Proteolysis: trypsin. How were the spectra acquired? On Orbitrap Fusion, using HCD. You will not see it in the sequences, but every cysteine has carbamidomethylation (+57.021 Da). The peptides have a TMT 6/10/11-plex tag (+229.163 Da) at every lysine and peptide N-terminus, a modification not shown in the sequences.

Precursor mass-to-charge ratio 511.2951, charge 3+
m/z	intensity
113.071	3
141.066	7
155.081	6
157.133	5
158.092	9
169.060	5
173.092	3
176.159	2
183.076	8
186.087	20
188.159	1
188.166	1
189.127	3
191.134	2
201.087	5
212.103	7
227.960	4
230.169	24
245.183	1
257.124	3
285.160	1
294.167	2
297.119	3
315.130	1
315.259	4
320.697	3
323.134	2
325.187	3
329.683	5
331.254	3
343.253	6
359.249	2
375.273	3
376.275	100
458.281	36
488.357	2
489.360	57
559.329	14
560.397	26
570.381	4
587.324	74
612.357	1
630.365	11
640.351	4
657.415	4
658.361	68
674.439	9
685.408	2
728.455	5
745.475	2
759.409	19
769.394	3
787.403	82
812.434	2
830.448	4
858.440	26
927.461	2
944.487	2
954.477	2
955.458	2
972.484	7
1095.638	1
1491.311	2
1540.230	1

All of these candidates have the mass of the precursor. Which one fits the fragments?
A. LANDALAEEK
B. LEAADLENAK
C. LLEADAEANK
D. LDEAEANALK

D: LDEAEANALK.

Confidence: confident
Fragment ions:
| m/z | ion |
|---|---|
| 376.275 | y1 |
| 489.360 | y2 |
| 245.183 | y2^2+ |
| 560.397 | y3 |
| 674.439 | y4 |
| 745.475 | y5 |
| 343.253 | b1 |
| 458.281 | b2 |
| 587.324 | b3 |
| 658.361 | b4 |
| 787.403 | b5 |
| 858.440 | b6 |
| 972.484 | b7 |
| 359.249 | y1-17 |
| 657.415 | y4-17 |
| 728.455 | y5-17 |
| 640.351 | b4-18 |
| 769.394 | b5-18 |
| 954.477 | b7-18 |
| 955.458 | b7-17 |
| 315.259 | a1 |
| 559.329 | a3 |
| 630.365 | a4 |
| 759.409 | a5 |
| 830.448 | a6 |
| 944.487 | a7 |
| 158.092 | int(AN-28) |
| 173.092 | int(EA-28) |
| 183.076 | int(EA-18) |
| 186.087 | int(AN) |
| 201.087 | int(EA) |
| 257.124 | int(ANA) |
| 297.119 | int(EAN-18) |
| 315.130 | int(EAN) |
| 230.169 | tag ion |